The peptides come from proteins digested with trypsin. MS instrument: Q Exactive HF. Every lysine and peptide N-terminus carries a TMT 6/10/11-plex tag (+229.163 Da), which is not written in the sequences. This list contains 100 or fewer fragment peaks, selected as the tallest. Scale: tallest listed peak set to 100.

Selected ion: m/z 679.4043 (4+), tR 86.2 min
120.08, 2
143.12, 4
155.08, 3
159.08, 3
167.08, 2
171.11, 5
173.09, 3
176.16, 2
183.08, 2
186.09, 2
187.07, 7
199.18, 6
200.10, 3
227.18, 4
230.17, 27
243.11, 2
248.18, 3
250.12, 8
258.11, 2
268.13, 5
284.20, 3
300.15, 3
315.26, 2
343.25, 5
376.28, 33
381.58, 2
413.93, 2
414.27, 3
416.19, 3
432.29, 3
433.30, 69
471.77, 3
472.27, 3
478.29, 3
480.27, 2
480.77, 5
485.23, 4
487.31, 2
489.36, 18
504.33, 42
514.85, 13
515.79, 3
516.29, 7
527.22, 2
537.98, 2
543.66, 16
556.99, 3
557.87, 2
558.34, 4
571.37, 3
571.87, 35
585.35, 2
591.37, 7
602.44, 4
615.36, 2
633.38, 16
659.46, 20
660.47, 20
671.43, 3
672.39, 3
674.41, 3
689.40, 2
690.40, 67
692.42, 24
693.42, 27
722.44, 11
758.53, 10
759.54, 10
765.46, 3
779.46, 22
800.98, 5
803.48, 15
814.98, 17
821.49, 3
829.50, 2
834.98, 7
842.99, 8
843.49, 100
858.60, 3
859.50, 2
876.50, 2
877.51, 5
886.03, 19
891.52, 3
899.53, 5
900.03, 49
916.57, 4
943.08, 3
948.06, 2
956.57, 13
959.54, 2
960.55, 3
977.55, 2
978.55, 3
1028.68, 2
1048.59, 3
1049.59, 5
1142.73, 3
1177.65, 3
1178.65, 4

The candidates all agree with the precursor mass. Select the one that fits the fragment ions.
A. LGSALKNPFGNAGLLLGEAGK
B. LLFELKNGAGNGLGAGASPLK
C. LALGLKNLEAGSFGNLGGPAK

Best fit: A
b and y ions with a match: 21 for A, 3 for B and 2 for C.

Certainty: almost certain
Peak identities: 376.28: y1 +K; 433.30: y2 +G; 504.33: y3 +A; 633.38: y4 +E; 690.40: y5 +G; 803.48: y6 +L; 916.57: y7 +L; 343.25: b1 +L; 487.31: b3 +GS; 558.34: b4 +A; 671.43: b5 +L; 1028.68: b6 +K; 514.85: b6^2; 1142.73: b7 +N; 571.87: b7^2; 722.44: b10^2 +PFG; 779.46: b11^2 +N; 814.98: b12^2 +A; 843.49: b13^2 +G; 900.03: b14^2 +L; 956.57: b15^2 +L; 615.36: y4-18; 672.39: y5-18; 899.53: y7-17; 834.98: b13-17^2; 891.52: b14-17^2; 948.06: b15-17^2; 315.26: a1; 143.12: internal GL-28; 159.08: internal SA; 171.11: internal GL; 186.09: internal NA; 187.07: internal GE; 199.18: internal LL-28; 227.18: internal LL; 243.11: internal GNA; 258.11: internal GEA; 284.20: internal GLL; 300.15: internal LGE; 416.19: internal NPFG; 120.08: imm(F); 230.17: intact tag
Further peaks fit a co-eluting peptide: FTITPSTAQVVGILK, charge 3, m/z 678.41; its peaks: 478.29: b2; 489.36: y2; 591.37: b3; 602.44: y3; 659.46: y4; 692.42: b4; 758.53: y5; 876.50: b6; 977.55: b7; 1048.59: b8